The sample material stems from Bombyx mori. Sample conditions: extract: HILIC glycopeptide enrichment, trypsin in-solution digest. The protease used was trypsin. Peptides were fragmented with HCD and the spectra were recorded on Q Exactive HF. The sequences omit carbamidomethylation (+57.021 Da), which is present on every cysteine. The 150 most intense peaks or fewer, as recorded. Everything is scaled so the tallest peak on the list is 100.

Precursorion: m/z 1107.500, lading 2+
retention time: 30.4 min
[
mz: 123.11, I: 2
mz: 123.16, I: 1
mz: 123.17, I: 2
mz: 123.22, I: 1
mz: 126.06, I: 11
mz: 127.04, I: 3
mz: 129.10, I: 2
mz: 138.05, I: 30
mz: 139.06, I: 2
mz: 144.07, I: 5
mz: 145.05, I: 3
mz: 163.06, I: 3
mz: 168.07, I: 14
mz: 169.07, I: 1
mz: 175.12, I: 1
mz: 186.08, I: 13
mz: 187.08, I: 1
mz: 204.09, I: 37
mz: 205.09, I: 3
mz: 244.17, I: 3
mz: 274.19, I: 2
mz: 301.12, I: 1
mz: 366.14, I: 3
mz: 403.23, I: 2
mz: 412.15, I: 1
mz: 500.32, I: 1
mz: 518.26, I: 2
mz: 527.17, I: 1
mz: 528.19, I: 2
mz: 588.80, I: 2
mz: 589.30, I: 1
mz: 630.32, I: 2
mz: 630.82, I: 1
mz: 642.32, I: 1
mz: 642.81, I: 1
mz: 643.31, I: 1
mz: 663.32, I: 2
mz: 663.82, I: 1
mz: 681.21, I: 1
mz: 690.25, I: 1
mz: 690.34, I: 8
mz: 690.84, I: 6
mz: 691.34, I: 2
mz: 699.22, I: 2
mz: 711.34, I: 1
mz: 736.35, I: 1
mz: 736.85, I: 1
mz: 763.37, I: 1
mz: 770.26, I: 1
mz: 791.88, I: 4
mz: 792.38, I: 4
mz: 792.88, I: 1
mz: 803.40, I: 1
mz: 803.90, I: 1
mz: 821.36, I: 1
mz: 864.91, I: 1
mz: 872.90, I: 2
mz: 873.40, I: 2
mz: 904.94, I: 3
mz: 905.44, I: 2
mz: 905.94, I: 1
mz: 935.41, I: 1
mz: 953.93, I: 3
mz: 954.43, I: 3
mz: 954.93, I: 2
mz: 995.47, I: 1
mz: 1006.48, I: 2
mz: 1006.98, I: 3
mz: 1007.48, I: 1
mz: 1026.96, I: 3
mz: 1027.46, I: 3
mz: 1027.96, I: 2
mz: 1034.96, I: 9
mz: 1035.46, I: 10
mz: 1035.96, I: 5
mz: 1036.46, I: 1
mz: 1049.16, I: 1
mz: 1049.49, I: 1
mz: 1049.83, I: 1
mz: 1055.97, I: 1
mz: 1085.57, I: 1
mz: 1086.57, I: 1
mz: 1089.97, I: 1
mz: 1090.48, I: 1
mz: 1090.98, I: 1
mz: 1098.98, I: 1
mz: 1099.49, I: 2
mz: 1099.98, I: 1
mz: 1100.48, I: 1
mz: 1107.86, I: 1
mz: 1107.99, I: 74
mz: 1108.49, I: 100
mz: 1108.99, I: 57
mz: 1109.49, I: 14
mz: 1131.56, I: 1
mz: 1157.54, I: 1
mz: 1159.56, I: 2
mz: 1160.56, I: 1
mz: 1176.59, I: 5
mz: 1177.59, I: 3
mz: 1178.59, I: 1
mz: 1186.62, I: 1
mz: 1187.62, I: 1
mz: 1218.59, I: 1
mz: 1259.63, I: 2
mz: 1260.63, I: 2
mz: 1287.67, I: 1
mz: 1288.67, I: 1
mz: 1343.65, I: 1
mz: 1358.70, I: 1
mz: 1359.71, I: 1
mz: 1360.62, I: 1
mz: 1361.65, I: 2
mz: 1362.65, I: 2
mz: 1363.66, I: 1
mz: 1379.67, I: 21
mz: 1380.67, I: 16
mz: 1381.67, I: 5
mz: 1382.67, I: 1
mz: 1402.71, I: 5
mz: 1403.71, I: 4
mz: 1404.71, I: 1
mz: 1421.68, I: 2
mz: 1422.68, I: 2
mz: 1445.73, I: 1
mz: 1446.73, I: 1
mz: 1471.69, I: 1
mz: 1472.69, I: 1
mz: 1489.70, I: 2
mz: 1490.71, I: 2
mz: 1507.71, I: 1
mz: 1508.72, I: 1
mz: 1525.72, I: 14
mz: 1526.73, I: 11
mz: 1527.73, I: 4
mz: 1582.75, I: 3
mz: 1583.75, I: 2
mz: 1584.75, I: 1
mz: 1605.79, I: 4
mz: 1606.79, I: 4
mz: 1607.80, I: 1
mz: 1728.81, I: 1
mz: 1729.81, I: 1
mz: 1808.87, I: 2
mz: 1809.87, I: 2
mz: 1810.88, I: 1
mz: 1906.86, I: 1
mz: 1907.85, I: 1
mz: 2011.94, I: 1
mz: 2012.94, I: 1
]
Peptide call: [Gln->pyro-Glu]-QNGQDGDASATTSNQQQGAKPK
Confidence: 0.90
Alternative assignments: nothing close
Modified residues: cyclisation to pyroglutamate on the N-terminus | Elemental formula: C87H140N30O38 | Bonds covered: 7 of 21 | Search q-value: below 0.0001 | From protein: Y-box protein (BYB, Q6F6B1) | Residues: 220-241 | Precursor neutral mass: 2212.985 Da | Order taken from the database: Q1-A8, S13-Q17, G18-K20, P21-K22
Peaks accounted for: 244.17 y2+ | 129.10 y1-H2O+ | 1287.67 y12+ | 1445.73 y14+ | 1288.67 y12+ 13C | 1186.62 y11+ | 1446.73 y14+ 13C | 1359.71 y13+ 13C | 1187.62 y11+ 13C | 1085.57 y10+ | 1358.70 y13+ | 681.21 b7-NH3+ | 1086.57 y10+ 13C | 500.32 y5+